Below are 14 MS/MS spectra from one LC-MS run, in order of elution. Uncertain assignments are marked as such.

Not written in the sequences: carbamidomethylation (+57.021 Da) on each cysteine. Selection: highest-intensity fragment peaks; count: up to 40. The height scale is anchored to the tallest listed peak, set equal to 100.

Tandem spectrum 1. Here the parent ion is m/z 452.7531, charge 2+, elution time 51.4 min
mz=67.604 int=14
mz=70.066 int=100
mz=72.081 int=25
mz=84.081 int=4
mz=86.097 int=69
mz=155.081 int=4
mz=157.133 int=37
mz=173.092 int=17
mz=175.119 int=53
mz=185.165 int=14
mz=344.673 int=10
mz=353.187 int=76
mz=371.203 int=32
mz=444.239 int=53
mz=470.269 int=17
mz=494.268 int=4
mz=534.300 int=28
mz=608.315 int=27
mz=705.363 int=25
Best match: RVDVPYR
Confidence: 0.80
Runners-up: other, 0.20
Precursor neutral mass: 903.492 Da
Assignments: [(70.066, "immonium P"), (72.081, "immonium V"), (175.119, "y1"), (353.187, "b3-18"), (371.203, "b3"), (444.239, "p-17^2"), (470.269, "b4"), (534.300, "y4")]

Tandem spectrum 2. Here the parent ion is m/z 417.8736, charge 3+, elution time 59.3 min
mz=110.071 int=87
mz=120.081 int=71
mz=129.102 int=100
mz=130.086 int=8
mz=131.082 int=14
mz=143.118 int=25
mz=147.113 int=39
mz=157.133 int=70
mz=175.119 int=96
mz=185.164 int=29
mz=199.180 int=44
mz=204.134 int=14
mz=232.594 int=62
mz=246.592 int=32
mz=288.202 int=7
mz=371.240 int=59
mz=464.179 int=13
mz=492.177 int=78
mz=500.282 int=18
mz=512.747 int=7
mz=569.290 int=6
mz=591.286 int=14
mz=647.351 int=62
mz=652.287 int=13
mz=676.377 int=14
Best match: HCGHLFEPVR
Confidence: 0.70
Runners-up: HCGHIFEPVR, 0.25
These differ only by I and L, which have the same mass.
Precursor neutral mass: 1250.599 Da
Assignments for the first candidate: [(110.071, "immonium H"), (120.081, "immonium F"), (175.119, "y1"), (246.592, "b4^2"), (371.240, "y3"), (464.179, "a4"), (492.177, "b4"), (500.282, "y4"), (647.351, "y5")]

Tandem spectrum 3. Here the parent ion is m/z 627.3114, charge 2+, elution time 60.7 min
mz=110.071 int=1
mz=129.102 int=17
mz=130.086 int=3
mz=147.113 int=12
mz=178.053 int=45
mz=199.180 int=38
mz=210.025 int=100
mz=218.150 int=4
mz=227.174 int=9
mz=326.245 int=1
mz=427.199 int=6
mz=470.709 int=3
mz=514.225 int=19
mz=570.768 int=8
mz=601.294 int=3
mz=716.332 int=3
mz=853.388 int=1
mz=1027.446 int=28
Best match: LISSHDYGYAK
Confidence: 0.99
Runners-up: none
Mods: none; Monoisotopic mass: 1252.6088 Da; Mass error: -0.4 ppm; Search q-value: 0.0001; Protein's organism: Pseudomonas putida; Precursor neutral mass: 1252.608 Da; Residues the ladder does not order: Y7-Y9
Assignments: [(110.071, "immonium H"), (129.102, "y1-18"), (130.086, "y1-17"), (147.113, "y1"), (199.180, "a2"), (218.150, "y2"), (227.174, "b2"), (427.199, "y7^2"), (470.709, "y8^2"), (514.225, "y9^2"), (570.768, "y10^2"), (601.294, "y5"), (716.332, "y6"), (853.388, "y7"), (1027.446, "y9")]

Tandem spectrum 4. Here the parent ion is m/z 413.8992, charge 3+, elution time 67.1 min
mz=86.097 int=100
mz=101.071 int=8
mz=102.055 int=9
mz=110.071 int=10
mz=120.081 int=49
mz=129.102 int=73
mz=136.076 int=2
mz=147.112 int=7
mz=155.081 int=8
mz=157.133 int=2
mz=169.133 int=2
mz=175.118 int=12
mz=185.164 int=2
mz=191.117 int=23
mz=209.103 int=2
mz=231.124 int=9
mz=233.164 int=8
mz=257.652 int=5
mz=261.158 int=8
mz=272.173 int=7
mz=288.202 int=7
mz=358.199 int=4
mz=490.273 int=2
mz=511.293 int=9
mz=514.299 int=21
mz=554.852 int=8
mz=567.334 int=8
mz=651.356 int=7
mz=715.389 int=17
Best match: AFLEKHPELR
Confidence: 0.99
Runners-up: none
Mods: none; Monoisotopic mass: 1238.6772 Da; Mass error: -1.1 ppm; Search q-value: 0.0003; Protein's organism: Pseudomonas putida; Precursor neutral mass: 1238.676 Da; Residues the ladder does not order: A1-F2, L3-K5, P7-E8
Assignments: [(86.097, "immonium L/I"), (102.055, "immonium E"), (110.071, "immonium H"), (120.081, "immonium F"), (175.118, "y1"), (191.117, "a2"), (233.164, "internal-FL-28"), (257.652, "y4^2"), (261.158, "internal-FL"), (288.202, "y2"), (511.293, "y8^2"), (514.299, "y4"), (651.356, "y5")]

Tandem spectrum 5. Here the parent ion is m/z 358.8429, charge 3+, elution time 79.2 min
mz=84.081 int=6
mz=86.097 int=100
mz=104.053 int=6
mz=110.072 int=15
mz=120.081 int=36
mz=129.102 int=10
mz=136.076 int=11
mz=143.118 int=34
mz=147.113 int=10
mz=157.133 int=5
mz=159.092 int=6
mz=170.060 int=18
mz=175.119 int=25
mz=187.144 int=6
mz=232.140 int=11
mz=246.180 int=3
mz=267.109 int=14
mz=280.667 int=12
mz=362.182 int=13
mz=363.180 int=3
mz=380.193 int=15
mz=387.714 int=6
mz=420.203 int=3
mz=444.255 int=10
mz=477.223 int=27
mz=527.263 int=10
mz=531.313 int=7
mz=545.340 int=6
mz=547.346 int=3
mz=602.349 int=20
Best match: HELFAGGMGR
Confidence: 0.99
Runners-up: none
Mods: none; Monoisotopic mass: 1073.5076 Da; Mass error: -0.7 ppm; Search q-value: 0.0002; Protein's organism: Pseudomonas putida; Precursor neutral mass: 1073.507 Da; Residues the ladder does not order: H1-E2
Assignments: [(86.097, "immonium L/I"), (104.053, "immonium M"), (110.072, "immonium H"), (120.081, "immonium F"), (175.119, "y1"), (232.140, "y2"), (267.109, "b2"), (362.182, "b3-18"), (363.180, "y3"), (380.193, "b3"), (420.203, "y4"), (477.223, "y5"), (527.263, "b4")]

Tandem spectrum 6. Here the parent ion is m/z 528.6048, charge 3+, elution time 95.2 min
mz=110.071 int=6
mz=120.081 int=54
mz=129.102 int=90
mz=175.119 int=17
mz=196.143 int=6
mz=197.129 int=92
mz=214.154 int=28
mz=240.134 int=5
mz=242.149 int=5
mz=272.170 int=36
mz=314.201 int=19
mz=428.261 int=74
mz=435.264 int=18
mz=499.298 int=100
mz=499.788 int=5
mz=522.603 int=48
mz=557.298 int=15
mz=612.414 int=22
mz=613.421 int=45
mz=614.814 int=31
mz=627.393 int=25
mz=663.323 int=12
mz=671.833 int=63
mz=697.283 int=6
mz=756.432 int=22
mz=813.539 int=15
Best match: QLNDDELEKAGVPR
Confidence: 0.99
Runners-up: none
Mods: none; Monoisotopic mass: 1582.7951 Da; Mass error: -1.6 ppm; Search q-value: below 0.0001; Protein's organism: Pseudomonas putida; Precursor neutral mass: 1582.793 Da; Residues the ladder does not order: Q1-L2, G11-V12
Assignments: [(175.119, "y1"), (197.129, "internal-VP"), (214.154, "a2"), (242.149, "b2"), (272.170, "y2"), (314.201, "y6^2"), (428.261, "y4"), (435.264, "y8^2"), (499.298, "y5"), (499.788, "y9^2"), (522.603, "p-18^3"), (557.298, "y10^2"), (614.814, "y11^2"), (627.393, "y6"), (663.323, "y12-17^2"), (671.833, "y12^2"), (697.283, "b6-18"), (756.432, "y7")]

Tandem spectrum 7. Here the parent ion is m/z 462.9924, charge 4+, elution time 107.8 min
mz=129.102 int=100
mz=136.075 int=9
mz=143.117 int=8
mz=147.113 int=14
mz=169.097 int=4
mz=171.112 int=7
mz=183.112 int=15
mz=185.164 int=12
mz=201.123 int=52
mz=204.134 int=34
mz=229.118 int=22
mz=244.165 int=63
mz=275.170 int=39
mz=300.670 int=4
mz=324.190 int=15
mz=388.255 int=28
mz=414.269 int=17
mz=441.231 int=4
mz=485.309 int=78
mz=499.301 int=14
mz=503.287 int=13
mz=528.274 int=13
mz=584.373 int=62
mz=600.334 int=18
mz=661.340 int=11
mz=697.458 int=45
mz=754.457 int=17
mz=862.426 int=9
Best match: VKDGQPAYKDFPDLAGK
Confidence: 0.99
Runners-up: none
Mods: none; Monoisotopic mass: 1847.9418 Da; Mass error: -0.7 ppm; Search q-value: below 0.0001; Protein's organism: Pseudomonas putida; Precursor neutral mass: 1847.940 Da; Residues the ladder does not order: V1-Q5, P6-K9, D10-F11
Assignments: [(129.102, "y1-18"), (136.075, "immonium Y"), (147.113, "y1"), (204.134, "y2"), (275.170, "y3"), (300.670, "y6^2"), (388.255, "y4"), (441.231, "y12^3"), (503.287, "y5"), (528.274, "b5"), (600.334, "y6"), (661.340, "y12^2"), (862.426, "y8")]

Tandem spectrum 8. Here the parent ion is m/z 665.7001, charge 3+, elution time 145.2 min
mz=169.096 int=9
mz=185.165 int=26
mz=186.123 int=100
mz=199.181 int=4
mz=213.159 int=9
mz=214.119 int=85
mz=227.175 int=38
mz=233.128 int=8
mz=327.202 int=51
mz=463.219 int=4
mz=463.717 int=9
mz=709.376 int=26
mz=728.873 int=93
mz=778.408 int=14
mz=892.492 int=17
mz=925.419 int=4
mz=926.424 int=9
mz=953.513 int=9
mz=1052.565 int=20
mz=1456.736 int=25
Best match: NVILVPYSGVAHEQLVEK
Confidence: 0.90
Runners-up: none
Mods: none; Monoisotopic mass: 1994.0837 Da; Mass error: -2.6 ppm; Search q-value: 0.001; Protein's organism: Pseudomonas putida; Precursor neutral mass: 1994.078 Da; Residues the ladder does not order: N1-V2, P6-G9, A11-K18
Assignments: [(185.165, "internal-VI-28"), (186.123, "a2"), (199.181, "internal-IL-28"), (213.159, "internal-VI"), (214.119, "b2"), (227.175, "internal-IL"), (327.202, "b3"), (728.873, "y13^2"), (778.408, "y14^2"), (953.513, "y8"), (1052.565, "y9"), (1456.736, "y13")]

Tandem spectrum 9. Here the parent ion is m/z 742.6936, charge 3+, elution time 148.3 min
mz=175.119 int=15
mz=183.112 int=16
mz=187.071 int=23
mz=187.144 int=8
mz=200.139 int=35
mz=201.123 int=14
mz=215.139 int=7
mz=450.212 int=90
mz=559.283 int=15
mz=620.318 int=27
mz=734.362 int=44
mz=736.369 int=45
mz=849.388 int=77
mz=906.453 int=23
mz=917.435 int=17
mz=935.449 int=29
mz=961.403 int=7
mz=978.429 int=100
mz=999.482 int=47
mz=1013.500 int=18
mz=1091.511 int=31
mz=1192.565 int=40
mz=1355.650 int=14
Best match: LSFDKDAGTVTLEDNGIGMSR
Confidence: 0.99
Runners-up: none
Mods: none; Monoisotopic mass: 2225.0634 Da; Mass error: -2.0 ppm; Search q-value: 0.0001; Protein's organism: Pseudomonas putida; Precursor neutral mass: 2225.059 Da; Residues the ladder does not order: L1-S2, F3-T9, G16-I17, M19-S20
Assignments: [(175.119, "y1"), (183.112, "b2-18"), (187.071, "internal-DA"), (187.144, "internal-TL-28"), (201.123, "b2"), (215.139, "internal-TL"), (450.212, "y4"), (559.283, "b11-18^2"), (620.318, "y6"), (734.362, "y7"), (849.388, "y8"), (917.435, "b18^2"), (935.449, "b9"), (961.403, "y9-17"), (978.429, "y9"), (1091.511, "y10"), (1192.565, "y11")]

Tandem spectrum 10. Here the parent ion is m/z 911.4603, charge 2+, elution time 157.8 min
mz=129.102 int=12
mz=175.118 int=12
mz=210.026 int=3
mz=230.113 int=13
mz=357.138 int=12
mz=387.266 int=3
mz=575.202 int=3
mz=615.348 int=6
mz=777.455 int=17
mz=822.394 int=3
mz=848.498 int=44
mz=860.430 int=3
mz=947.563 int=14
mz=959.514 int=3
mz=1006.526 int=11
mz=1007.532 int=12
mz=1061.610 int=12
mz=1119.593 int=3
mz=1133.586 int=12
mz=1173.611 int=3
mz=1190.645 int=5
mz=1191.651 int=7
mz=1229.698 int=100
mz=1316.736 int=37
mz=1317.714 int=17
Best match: ESTGMSPANVAGAYVIVR
Confidence: 0.90
Runners-up: none
Mods: none; Monoisotopic mass: 1820.9091 Da; Mass error: -1.7 ppm; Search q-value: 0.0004; Protein's organism: Pseudomonas putida; Precursor neutral mass: 1820.906 Da; Residues the ladder does not order: E1-M5, P7-A8, G12-V15, I16-V17
Assignments: [(175.118, "y1"), (357.138, "b4-18"), (387.266, "y3"), (575.202, "b6-18"), (615.348, "y12^2"), (777.455, "y7"), (848.498, "y8"), (947.563, "y9"), (1061.610, "y10"), (1229.698, "y12"), (1316.736, "y13")]

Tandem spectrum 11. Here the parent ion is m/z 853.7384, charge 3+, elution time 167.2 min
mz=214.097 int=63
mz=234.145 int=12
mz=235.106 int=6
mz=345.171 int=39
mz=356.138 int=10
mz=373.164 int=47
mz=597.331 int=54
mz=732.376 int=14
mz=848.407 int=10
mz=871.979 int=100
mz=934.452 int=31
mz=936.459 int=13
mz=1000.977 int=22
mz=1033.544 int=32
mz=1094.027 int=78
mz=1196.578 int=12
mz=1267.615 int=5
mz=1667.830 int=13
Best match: WWWEESTQKECGLHAGNLISK
Confidence: 0.60
Runners-up: other, 0.40
Precursor neutral mass: 2558.193 Da
Assignments: [(234.145, "y2"), (345.171, "a2"), (373.164, "b2"), (936.459, "y17^2"), (1000.977, "y18^2"), (1094.027, "y19^2")]

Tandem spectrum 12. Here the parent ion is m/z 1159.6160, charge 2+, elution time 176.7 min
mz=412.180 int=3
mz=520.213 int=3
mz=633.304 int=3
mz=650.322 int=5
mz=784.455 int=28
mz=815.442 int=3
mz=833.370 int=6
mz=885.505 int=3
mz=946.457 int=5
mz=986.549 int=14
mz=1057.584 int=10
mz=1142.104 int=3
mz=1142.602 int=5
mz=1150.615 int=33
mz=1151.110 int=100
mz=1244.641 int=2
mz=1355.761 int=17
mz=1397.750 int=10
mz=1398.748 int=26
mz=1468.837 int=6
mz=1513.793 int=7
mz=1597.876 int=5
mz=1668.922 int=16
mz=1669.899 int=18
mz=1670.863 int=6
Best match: QVGDHLAELGQLATTPEANIIK
Confidence: 0.90
Runners-up: none
Mods: none; Monoisotopic mass: 2317.2278 Da; Mass error: -4.5 ppm; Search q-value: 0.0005; Protein's organism: Pseudomonas putida; Precursor neutral mass: 2317.217 Da; Residues the ladder does not order: Q1-L6, G10-L12, P16-K22
Assignments: [(412.180, "internal-PEAN"), (520.213, "b5-17"), (633.304, "b6-17"), (650.322, "b6"), (784.455, "y7"), (833.370, "b8-17"), (885.505, "y8"), (946.457, "b9-17"), (986.549, "y9"), (1057.584, "y10"), (1150.615, "p-18^2"), (1151.110, "p-17^2"), (1244.641, "b12-17"), (1355.761, "y13"), (1468.837, "y14"), (1597.876, "y15"), (1668.922, "y16")]

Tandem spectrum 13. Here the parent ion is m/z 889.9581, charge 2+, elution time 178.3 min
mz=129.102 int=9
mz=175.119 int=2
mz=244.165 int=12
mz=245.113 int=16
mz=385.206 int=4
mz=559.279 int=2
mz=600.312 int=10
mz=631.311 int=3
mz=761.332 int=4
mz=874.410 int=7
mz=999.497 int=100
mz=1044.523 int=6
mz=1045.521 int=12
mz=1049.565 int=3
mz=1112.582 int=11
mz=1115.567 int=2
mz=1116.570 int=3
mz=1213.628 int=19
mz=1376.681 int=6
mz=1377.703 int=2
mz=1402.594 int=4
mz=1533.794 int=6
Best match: LSTTYTLPGELNQWR
Confidence: 0.90
Runners-up: none
Mods: none; Monoisotopic mass: 1777.8999 Da; Mass error: +1.0 ppm; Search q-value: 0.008; Protein's organism: Pseudomonas putida; Precursor neutral mass: 1777.902 Da; Residues the ladder does not order: L1-T4, P8-W14
Assignments: [(175.119, "y1"), (385.206, "b4-18"), (999.497, "y8"), (1045.521, "b10-18"), (1112.582, "y9"), (1213.628, "y10"), (1376.681, "y11")]

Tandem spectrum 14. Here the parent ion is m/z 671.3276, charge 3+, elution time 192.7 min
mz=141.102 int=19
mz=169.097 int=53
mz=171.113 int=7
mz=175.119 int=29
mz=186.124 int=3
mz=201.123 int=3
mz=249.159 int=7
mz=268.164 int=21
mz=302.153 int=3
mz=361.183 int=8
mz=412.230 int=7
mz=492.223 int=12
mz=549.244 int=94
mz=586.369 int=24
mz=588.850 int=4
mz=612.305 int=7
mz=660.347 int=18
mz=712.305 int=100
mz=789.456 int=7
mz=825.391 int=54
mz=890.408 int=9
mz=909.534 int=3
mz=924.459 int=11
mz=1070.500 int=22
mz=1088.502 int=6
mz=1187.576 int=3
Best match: LGMMLQTDPTVIYGMGER
Confidence: 0.99
Runners-up: none
Mods: none; Monoisotopic mass: 2010.9577 Da; Mass error: +1.6 ppm; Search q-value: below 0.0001; Protein's organism: Pseudomonas putida; Precursor neutral mass: 2010.961 Da; Residues the ladder does not order: L1-G2, M4-D8, P9-T10, G16-E17
Assignments: [(171.113, "b2"), (175.119, "y1"), (201.123, "internal-TV"), (302.153, "b3"), (361.183, "y3"), (492.223, "y4"), (549.244, "y5"), (712.305, "y6"), (825.391, "y7"), (890.408, "b8"), (924.459, "y8"), (1070.500, "b10-18"), (1088.502, "b10"), (1187.576, "b11")]

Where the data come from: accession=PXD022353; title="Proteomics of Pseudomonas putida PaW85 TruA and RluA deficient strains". Sample origin: Pseudomonas putida KT2440. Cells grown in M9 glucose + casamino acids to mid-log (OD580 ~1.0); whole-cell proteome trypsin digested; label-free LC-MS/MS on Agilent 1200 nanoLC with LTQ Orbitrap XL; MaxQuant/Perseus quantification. Recorded for this sample: strain: PaW85 (KT2440 isogenic); material: whole cells; genotype: wild type; medium: M9 glucose + casamino acids; time: mid-log phase. The protein sample was treated with trypsin for digestion. Acquisition was done on LTQ Orbitrap XL.